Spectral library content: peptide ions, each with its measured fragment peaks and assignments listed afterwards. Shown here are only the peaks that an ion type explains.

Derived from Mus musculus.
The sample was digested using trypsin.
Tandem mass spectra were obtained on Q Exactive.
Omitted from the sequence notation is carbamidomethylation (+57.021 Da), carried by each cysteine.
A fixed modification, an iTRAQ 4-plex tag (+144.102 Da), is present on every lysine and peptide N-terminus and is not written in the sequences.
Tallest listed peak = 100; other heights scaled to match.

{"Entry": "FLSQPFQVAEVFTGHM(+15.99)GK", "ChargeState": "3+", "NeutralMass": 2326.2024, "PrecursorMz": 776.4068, "mzs": [101.07, 110.07, 120.08, 145.11, 291.21, 292.18, 348.24, 373.19, 405.26, 431.27, 472.26, 474.28, 492.29, 495.27, 568.33, 592.36, 602.34, 620.35, 625.35, 689.35, 726.40, 790.40, 864.47, 873.47, 937.47, 972.54, 992.53, 1101.58, 1172.62], "intensities": [12, 17, 35, 41, 67, 20, 59, 48, 19, 44, 8, 26, 22, 13, 16, 13, 49, 100, 27, 9, 26, 10, 18, 33, 11, 14, 19, 10, 18], "label": ["Imm-Q", "Imm-H", "Imm-F", "whole tag", "y1", "b1", "y2", "QPF internal", "b2", "y3-CH4SO", "PFQV internal", "b3-H2O", "b3", "y3", "y4-CH4SO", "a4", "b4-H2O", "b4", "y5-CH4SO", "y5", "y6-CH4SO", "y6", "b6", "y7-CH4SO", "y7", "y8-CH4SO", "b7", "y9-CH4SO", "y10-CH4SO"]}
Match confidence: 99%

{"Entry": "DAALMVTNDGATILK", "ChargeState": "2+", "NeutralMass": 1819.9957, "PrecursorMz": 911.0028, "mzs": [145.11, 201.12, 230.08, 230.11, 245.13, 260.14, 287.10, 291.21, 303.18, 331.12, 331.17, 345.14, 358.14, 374.21, 384.20, 402.21, 404.30, 487.30, 497.28, 515.29, 517.38, 618.34, 618.43, 646.34, 689.47, 728.48, 745.41, 746.49, 846.45, 861.52, 975.56, 1076.61, 1175.68, 1306.71], "intensities": [8, 2, 2, 3, 2, 17, 2, 39, 5, 2, 25, 2, 2, 19, 2, 100, 36, 15, 2, 69, 11, 5, 11, 23, 2, 2, 7, 14, 2, 3, 4, 6, 4, 2], "label": ["whole tag", "VT internal", "ND internal", "GAT internal", "LM internal", "b1", "NDG internal", "y1", "a2", "TND internal", "b2", "DGAT internal", "NDGA internal", "a3", "b3-H2O", "b3", "y2", "a4", "b4-H2O", "b4", "y3", "a5", "y4", "b5", "y5", "y6-H2O", "b6", "y6", "b7", "y7", "y8", "y9", "y10", "y11"]}
Match confidence: 99%

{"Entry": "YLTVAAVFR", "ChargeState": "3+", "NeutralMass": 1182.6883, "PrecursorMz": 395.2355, "mzs": [112.09, 120.08, 136.08, 143.08, 143.12, 145.11, 158.09, 171.11, 175.12, 219.15, 242.15, 247.14, 280.18, 305.16, 308.17, 322.19, 393.26, 404.23, 421.26, 492.29, 494.31, 504.29, 522.30, 563.33, 603.36, 621.37], "intensities": [4, 87, 14, 8, 19, 33, 20, 8, 66, 11, 12, 6, 13, 45, 51, 48, 4, 10, 66, 57, 7, 100, 22, 49, 11, 7], "label": ["Imm-R-NH3", "Imm-F", "Imm-Y", "AA internal", "VA-CO internal", "whole tag", "y1-NH3", "VA internal", "y1", "VF-CO internal", "VAA internal", "VF internal", "a1", "y2-NH3", "b1", "y2", "a2", "y3-NH3", "b2", "y4", "a3", "b3-H2O", "b3", "y5", "b4-H2O", "b4"]}
Match confidence: 99%